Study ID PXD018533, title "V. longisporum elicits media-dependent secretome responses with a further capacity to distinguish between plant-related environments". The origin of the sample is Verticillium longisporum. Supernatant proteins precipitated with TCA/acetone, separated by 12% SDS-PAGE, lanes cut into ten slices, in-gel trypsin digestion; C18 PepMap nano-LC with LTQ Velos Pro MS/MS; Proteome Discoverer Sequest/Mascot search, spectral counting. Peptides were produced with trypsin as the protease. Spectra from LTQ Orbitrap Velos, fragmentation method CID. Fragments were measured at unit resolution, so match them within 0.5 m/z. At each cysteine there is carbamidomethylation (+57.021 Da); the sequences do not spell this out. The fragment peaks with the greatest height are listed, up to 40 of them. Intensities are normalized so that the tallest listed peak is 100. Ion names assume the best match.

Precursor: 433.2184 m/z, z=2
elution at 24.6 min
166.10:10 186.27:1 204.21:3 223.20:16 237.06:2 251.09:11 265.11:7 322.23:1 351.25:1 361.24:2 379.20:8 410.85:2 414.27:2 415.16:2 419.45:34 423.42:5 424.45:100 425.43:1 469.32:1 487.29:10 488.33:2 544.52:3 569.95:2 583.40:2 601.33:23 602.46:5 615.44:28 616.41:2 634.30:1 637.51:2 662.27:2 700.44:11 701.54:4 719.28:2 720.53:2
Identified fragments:
b1+	166.10
y2+	204.21
a2+	237.06
b2+	265.11
b3+	379.20
p-H2O++	424.45
y4+	487.29
y4+ isotope	488.33
y5+	601.33
y5+ isotope	602.46
b5+	662.27
y6+	700.44
y6+ isotope	701.54
b6+	719.28
Rank 1: (+27.99)-HVNPWGK - good
Elemental formula: C40H56N12O10 | Explained intensity: 61% | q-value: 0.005 | Observed mass: 864.422 Da | Order taken from the database: P4-W5